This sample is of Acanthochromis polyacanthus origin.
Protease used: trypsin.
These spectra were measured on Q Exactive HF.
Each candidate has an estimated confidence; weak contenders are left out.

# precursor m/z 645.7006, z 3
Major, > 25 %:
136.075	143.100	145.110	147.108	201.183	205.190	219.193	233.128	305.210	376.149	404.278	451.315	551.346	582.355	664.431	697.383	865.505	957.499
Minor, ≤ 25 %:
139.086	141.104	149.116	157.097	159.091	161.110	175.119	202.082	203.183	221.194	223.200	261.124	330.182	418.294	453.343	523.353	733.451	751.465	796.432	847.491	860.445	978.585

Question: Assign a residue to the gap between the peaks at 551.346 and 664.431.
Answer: The step is 113.085; leucine or isoleucine (L/I) has residue mass 113.084 and matches it.

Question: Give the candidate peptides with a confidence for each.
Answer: [iTRAQ8plex]-VFISNIPYDMK[iTRAQ8plex] - near certain, 99%

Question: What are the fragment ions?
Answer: b1 (404.278), b2 (551.346), b5 (865.505), y1 (451.315), PY-CO internal (233.128), y5 (957.499), y2 (582.355), b3 (664.431), whole tag (305.210), y3 (697.383), Y immonium (136.075), PYD internal (376.149), y4 (860.445), b4-H2O (733.451), b5-H2O (847.491), b4 (751.465), b6 (978.585), PY internal (261.124), a2 (523.353), SN internal (202.082)

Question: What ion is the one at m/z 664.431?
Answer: The ion at m/z 664.431 is b3, corresponding to the first 3 residues (VFI), charge 1+.

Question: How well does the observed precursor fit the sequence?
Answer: A theoretical m/z of 645.7005 puts the error at +0.2 ppm.

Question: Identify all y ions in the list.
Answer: y1, y2, y3, y4 and y5.